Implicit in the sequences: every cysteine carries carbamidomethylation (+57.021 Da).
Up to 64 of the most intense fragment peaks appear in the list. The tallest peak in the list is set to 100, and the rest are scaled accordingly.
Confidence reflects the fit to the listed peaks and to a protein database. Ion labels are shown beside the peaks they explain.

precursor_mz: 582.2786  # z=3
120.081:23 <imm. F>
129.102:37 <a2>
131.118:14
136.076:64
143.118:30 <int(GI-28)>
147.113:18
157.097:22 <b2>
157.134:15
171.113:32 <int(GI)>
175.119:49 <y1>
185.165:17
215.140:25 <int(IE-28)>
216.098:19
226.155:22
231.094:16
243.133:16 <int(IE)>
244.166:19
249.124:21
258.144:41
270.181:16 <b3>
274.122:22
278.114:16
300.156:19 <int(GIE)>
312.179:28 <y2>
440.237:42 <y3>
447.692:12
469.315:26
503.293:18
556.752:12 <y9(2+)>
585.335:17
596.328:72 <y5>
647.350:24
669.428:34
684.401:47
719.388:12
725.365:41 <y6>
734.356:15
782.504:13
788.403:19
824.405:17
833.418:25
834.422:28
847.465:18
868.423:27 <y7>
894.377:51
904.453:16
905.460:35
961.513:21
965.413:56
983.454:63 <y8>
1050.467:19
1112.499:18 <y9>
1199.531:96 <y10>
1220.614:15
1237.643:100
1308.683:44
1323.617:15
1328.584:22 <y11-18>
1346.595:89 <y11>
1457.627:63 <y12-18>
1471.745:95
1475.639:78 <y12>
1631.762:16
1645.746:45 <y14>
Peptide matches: {"VGIEFSEDE(me)EGVQHR": "85%", "anything else": "15%"}
Modified residues: methylation on E9
Formula: C74H113N21O28
Theoretical neutral mass: 1743.8064 Da
Error: +4.3 ppm
Backbone bonds with an ion: 13 of 14
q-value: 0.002
Precursor neutral mass: 1743.814 Da
Stretches of unproven order: G11-V12

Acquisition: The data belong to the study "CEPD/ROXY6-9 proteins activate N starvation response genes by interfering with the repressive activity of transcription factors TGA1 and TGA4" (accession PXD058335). The origin of the sample is Arabidopsis thaliana. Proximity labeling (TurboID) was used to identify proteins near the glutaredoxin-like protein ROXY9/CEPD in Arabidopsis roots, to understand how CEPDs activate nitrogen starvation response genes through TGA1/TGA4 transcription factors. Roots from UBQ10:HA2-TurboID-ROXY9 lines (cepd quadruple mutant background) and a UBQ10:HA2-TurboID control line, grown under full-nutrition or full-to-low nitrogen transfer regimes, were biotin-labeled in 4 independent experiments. Sample details: strain: Col-0; material: root; treatment: biotin 150 µM, 1 h; extract: streptavidin pull-down of biotinylated proteins. The peptides result from digestion with trypsin. What were the spectra measured on? Q Exactive HF. Fragments with a clear isotope pattern were recalculated as singly charged ions.